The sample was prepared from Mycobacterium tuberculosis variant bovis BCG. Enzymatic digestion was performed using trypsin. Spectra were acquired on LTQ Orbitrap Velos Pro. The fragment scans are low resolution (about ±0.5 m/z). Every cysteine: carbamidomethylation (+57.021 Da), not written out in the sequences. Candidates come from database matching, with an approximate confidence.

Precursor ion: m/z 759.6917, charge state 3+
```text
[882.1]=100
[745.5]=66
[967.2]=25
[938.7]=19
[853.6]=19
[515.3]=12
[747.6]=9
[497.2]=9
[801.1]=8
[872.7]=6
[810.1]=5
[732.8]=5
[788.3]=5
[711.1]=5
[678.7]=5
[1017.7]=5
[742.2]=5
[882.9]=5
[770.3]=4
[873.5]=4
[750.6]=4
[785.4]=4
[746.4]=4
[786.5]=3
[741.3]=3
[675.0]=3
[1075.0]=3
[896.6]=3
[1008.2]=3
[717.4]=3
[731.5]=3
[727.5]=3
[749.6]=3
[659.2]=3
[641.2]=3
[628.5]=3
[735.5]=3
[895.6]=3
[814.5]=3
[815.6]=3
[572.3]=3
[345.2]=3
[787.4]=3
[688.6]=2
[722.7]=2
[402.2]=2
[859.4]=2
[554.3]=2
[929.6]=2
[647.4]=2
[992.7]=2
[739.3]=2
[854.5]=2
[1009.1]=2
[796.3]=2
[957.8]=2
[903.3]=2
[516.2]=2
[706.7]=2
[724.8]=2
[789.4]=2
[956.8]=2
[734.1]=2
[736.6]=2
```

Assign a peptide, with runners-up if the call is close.
GADTGIGSEPPVHYFTMVENR
Confidence in the match: confident

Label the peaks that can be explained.
mz,ion
345.2,b4
402.2,b5
497.2,b6-H2O
515.3,b6
516.2,b6 M+1
572.3,b7
641.2,b8-H2O
659.2,b8
745.5,y12(2+)
770.3,b9-H2O
788.3,b9
789.4,b9 M+1
810.1,y13(2+)
853.6,y14(2+)
882.1,y15(2+)
896.6,y7
938.7,y16(2+)
967.2,y17(2+)
1017.7,y18(2+)
1075.0,y19(2+)

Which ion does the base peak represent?
The ion y15(2+) gives the peak at m/z 882.1; it corresponds to the last 15 residues (GSEPPVHYFTMVENR), charge 2+.

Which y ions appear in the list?
y7, y12, y13, y14, y15, y16, y17, y18 and y19.